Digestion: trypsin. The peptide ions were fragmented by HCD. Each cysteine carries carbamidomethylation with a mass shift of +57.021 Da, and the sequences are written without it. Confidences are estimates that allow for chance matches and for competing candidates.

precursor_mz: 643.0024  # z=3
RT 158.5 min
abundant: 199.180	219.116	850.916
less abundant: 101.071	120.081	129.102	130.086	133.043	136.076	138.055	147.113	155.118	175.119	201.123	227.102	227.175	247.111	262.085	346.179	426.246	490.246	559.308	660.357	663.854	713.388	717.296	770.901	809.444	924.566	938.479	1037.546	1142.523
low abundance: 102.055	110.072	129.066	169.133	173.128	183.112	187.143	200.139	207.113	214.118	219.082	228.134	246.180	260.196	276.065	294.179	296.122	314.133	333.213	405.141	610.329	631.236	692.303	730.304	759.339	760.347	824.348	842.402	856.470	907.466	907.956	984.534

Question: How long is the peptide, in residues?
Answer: It has 17 residues.

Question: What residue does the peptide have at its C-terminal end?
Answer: Lysine (K)

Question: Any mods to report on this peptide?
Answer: The answer is no.

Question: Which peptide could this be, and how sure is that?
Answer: LICDVARDPNLTPESVK
How sure: 0.99

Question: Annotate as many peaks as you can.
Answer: 102.055 (immonium E), 129.102 (y1-H2O+), 130.086 (y1-NH3+), 133.043 (immonium C(cam)), 147.113 (y1+), 199.180 (a2+), 227.175 (b2+), 246.180 (y2+), 296.122 (internal PES-H2O), 314.133 (internal PES), 333.213 (y3+), 559.308 (y5+), 660.357 (y6+), 663.854 (y12++), 713.388 (y13++), 770.901 (y14++), 842.402 (y15-NH3++), 850.916 (y15++), 907.466 (y16++), 984.534 (y9+)

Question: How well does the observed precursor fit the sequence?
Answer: We calculate m/z 643.0033, so the error is -1.4 ppm.

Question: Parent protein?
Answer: TELO2-interacting protein 2 (TTI2, Q6NXR4), residues 435 to 451.

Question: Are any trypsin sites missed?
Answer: Total missed: 1 (after R7).